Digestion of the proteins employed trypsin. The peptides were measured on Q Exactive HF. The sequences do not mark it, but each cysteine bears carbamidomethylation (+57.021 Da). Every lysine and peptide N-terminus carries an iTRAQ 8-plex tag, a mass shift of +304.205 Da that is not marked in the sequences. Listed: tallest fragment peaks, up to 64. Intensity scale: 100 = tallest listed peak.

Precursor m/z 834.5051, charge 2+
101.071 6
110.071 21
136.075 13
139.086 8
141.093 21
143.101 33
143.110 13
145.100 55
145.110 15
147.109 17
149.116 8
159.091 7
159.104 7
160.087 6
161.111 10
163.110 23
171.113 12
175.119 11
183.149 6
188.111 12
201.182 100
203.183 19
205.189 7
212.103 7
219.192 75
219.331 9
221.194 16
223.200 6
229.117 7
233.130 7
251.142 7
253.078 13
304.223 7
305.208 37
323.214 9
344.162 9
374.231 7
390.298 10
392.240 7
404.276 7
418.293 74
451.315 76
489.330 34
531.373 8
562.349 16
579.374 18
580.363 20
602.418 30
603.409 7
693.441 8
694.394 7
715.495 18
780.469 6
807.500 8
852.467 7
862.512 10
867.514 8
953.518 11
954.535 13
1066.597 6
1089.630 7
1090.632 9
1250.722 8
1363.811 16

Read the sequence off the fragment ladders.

With a charge of 2+, the precursor at m/z 834.5051 amounts to 1666.996 Da as a neutral molecule.

Series: y; read from: C-terminus; start: water plus a proton (19.018):
y1 451.315: +432.297 = K(+304.21)
y2 579.374: +128.059 = Q
y3 694.394: +115.020 = D
y5 852.467: +158.073 = possibly A + S, or G + T (order not shown)
y6 953.518: +101.051 = T
y7 1066.597: +113.079 = L/I
y9 1250.722: +184.125 = possibly A + L/I (order not shown)
Step from the final y ion to the whole peptide (MH+): 417.28 = L/I with the terminal +304.21

Stepping through the b ions from the N-terminus, beginning from a proton (1.007):
b1 418.293: +417.286 = L/I with the terminal +304.21
b2 489.330: +71.037 = A
b3 602.418: +113.088 = L/I
b4 715.495: +113.077 = L/I
b? 1089.630: +374.135 = a stretch of undetermined residues
Final b -> MH+ less water: 560.36 = possibly K(+304.21) + Q (order not shown)

So far the sequence reads LALLT[158.073 Da]DQK, with masses in place of the unread parts. I and L are not distinguished.

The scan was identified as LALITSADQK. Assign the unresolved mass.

SA weighs 158.069, for the gap of 158.073.
The whole peptide comes to 1667.008 Da, against 1666.996 measured.

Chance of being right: 99%
Interpreted peaks:
101.071	imm(Q)
305.208	whole tag
390.298	a1
418.293	b1
451.315	y1
489.330	b2
562.349	y2-NH3
579.374	y2
602.418	b3
694.394	y3
715.495	b4
852.467	y5
953.518	y6
1066.597	y7
1089.630	b8
1090.632	b8+i
1250.722	y9